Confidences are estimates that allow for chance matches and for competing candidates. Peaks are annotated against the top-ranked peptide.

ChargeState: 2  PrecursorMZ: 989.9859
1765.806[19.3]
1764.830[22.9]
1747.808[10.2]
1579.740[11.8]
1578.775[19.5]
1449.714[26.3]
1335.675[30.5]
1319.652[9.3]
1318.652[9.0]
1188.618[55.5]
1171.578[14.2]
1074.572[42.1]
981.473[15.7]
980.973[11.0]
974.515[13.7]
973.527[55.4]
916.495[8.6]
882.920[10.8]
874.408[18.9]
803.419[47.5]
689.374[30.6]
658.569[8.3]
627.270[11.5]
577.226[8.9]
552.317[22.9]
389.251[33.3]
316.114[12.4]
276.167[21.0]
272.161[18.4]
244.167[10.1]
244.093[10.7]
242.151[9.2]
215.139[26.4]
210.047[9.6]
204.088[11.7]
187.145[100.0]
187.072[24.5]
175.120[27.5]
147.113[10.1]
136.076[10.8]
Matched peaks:
* 175.120 = y1
* 276.167 = y2
* 389.251 = y3
* 552.317 = y4
* 689.374 = y5
* 803.419 = y6
* 916.495 = y7
* 973.527 = y8
* 1074.572 = y9
* 1188.618 = y10
* 1335.675 = y11
* 1449.714 = y12
* 1578.775 = y13
* 1764.830 = y15
* 882.920 = y15^2
* 215.139 = b2
* 272.161 = b3
* 1171.578 = y10-NH3
* 1318.652 = y11-NH3
* 1747.808 = y15-NH3
* 874.408 = y15-NH3^2
* 627.270 = b6-NH3
* 187.145 = a2
* 244.167 = a3
* 980.973 = prec-H2O^2
* 981.473 = prec-NH3^2
* 187.072 = internal GE
* 244.093 = internal EN
* 316.114 = internal GEE
* 136.076 = imm Y
* 1319.652 = y11-NH3 isotope
Leading candidate: TIGEENFNTGINHYLTR
Confidence: very strong
Precursor error: +1.4 ppm; Cleavages seen: 15 of 16; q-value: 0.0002; Observed mass: 1977.957 Da

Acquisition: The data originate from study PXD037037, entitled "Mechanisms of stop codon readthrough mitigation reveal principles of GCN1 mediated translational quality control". Species in the dataset: Caenorhabditis elegans and Homo sapiens. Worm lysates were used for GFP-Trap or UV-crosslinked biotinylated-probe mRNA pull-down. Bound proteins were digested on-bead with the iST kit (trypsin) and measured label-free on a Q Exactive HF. Proteins were proteolysed with trypsin. Tandem mass spectra were obtained on Q Exactive HF by means of HCD fragmentation.